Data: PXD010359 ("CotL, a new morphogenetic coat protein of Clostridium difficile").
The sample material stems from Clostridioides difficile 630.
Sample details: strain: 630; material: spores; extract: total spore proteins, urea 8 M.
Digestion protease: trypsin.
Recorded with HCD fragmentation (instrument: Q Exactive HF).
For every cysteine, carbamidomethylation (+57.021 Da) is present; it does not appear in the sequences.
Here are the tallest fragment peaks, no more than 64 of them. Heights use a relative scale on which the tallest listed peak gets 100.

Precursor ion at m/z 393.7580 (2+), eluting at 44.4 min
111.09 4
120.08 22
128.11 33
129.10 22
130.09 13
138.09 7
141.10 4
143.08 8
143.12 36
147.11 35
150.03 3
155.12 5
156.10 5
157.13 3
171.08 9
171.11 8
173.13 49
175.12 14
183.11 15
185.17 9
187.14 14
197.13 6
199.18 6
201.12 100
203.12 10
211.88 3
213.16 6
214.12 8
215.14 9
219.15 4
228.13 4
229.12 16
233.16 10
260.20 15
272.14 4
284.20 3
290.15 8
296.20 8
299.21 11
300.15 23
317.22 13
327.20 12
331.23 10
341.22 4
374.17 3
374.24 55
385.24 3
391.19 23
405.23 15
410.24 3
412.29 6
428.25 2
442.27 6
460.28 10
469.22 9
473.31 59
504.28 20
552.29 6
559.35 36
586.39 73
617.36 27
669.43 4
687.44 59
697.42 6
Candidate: VTIVGGLK
Certainty: 99%
Mods: none | Monoisotopic mass: 785.5011 Da | Mass error: +0.5 ppm | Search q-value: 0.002 | Protein match: Cell wall binding protein cwp7 (cwp7, Q183L7) | Protein positions: 105-112
Peaks accounted for: y1 at 147.11 | y2 at 260.20 | y3 at 317.22 | y4 at 374.24 | y5 at 473.31 | y6 at 586.39 | y7 at 687.44 | b2 at 201.12 | y1-18 at 129.10 | y1-17 at 130.09 | y3-18 at 299.21 | y7-18 at 669.43 | b2-18 at 183.11 | b3-18 at 296.20 | a2 at 173.13 | p-17^2 at 385.24 | GL-28 internal at 143.12 | GL internal at 171.11 | IV-28 internal at 185.17 | TI-28 internal at 187.14 | TI-18 internal at 197.13 | IV internal at 213.16 | VGG internal at 214.12 | TI internal at 215.14 | GGL internal at 228.13 | IVGG internal at 327.20